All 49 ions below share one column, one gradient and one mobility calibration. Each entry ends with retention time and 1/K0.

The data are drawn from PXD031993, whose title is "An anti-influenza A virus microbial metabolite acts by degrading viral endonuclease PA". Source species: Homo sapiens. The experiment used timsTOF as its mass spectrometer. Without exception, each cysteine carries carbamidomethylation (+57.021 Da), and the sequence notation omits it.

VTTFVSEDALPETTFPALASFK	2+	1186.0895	84.0	1.306
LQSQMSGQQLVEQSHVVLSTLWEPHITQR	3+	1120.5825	77.8	1.162
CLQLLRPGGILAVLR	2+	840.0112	79.3	1.129
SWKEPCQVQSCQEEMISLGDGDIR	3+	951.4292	54.9	1.022
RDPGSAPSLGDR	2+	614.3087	11.2	0.910
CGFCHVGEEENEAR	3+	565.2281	14.9	0.841
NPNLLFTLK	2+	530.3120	62.2	0.866
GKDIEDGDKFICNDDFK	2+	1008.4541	33.8	1.152
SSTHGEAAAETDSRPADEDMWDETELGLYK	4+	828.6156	53.3	1.051
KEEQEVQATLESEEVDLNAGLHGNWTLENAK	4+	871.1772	68.5	1.082
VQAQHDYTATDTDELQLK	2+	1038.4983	32.2	1.199
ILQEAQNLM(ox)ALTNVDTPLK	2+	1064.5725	67.1	1.239
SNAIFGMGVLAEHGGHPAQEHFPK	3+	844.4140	47.4	1.061
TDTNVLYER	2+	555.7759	24.5	0.886
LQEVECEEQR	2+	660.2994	11.8	0.943
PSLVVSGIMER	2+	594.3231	51.6	0.934
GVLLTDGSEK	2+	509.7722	23.6	0.851
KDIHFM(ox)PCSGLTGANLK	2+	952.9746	34.6	1.148
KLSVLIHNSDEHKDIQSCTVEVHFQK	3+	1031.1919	33.0	1.094
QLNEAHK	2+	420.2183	4.2	0.775
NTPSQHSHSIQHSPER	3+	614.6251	6.7	0.863
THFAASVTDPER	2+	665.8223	18.7	0.955
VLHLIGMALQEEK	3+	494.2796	54.4	0.790
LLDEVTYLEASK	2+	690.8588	54.7	0.989
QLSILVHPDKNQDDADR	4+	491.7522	28.6	0.842
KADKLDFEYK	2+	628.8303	20.7	0.955
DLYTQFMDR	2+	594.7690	60.4	0.916
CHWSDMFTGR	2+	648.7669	41.5	0.943
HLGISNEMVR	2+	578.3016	24.9	0.901
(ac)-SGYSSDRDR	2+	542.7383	7.6	0.882
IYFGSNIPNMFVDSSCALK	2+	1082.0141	80.9	1.250
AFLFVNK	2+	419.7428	48.1	0.772
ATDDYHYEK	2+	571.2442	8.1	0.906
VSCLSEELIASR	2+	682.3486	44.8	0.977
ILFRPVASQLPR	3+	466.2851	46.3	0.823
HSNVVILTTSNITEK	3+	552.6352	36.5	0.886
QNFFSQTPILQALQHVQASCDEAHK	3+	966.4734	77.6	1.084
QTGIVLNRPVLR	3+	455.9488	36.4	0.791
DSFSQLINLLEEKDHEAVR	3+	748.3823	78.9	0.977
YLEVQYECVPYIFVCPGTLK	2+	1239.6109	84.2	1.321
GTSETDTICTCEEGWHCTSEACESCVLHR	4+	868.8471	39.1	1.060
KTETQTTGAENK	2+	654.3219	3.5	0.912
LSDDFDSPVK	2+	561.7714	33.0	0.882
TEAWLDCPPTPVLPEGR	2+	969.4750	65.5	1.167
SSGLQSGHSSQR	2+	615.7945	6.5	0.961
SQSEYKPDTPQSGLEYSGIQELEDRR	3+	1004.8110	47.0	1.037
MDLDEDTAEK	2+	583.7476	18.5	0.883
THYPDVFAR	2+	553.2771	31.0	0.912
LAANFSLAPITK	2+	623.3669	58.2	0.934